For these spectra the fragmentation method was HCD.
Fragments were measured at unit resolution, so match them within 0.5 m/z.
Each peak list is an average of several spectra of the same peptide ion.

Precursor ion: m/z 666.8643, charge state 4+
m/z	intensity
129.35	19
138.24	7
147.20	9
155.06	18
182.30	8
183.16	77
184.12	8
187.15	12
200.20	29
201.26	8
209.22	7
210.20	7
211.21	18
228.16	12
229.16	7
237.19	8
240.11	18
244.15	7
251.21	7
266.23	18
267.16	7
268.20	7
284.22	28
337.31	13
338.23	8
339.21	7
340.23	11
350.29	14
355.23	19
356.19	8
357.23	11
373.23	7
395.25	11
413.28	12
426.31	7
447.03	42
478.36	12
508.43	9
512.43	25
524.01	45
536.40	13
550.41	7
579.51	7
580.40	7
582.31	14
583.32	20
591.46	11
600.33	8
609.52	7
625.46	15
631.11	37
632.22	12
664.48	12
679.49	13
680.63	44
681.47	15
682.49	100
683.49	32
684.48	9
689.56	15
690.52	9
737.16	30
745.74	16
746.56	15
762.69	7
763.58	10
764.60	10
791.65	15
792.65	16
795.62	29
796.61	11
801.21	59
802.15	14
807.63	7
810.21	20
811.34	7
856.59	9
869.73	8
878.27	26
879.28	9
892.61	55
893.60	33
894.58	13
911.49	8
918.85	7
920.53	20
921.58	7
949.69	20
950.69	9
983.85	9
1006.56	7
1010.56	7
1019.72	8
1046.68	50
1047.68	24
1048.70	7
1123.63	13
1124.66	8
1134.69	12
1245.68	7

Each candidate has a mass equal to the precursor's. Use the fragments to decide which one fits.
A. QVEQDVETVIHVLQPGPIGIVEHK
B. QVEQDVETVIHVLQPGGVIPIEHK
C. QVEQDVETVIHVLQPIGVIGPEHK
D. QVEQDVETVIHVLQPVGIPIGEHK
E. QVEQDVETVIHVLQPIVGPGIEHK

The answer is QVEQDVETVIHVLQPGPIGIVEHK, option A. Matched b and y ions per candidate: 26 for A, 20 for B, 20 for C, 21 for D and 22 for E.

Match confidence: 0.99
Labelled peaks:
* 147.20 = y1
* 200.20 = a2
* 210.20 = b2-H2O
* 211.21 = b2-NH3
* 228.16 = b2
* 266.23 = y2-H2O
* 284.22 = y2
* 340.23 = b3-NH3
* 357.23 = b3
* 395.25 = y3-H2O
* 413.28 = y3
* 447.03 = y8^2+
* 512.43 = y4
* 524.01 = y10^2+
* 582.31 = b5-H2O
* 583.32 = b5-NH3
* 600.33 = b5
* 625.46 = y5
* 664.48 = y6-H2O
* 680.63 = b12-H2O^2+
* 682.49 = y6
* 683.49 = y6 M+1
* 689.56 = b12^2+
* 737.16 = b13-H2O^2+
* 762.69 = y14^2+
* 795.62 = y7
* 796.61 = y7 M+1
* 801.21 = b14-H2O^2+
* 810.21 = b14^2+ or y15-H2O^2+
* 878.27 = b16-H2O^2+
* 892.61 = y8
* 893.60 = y8 M+1
* 911.49 = b8-H2O
* 949.69 = y9
* 950.69 = y9 M+1
* 983.85 = y18^2+
* 1010.56 = b9-H2O
* 1046.68 = y10
* 1047.68 = y10 M+1
* 1123.63 = b10-H2O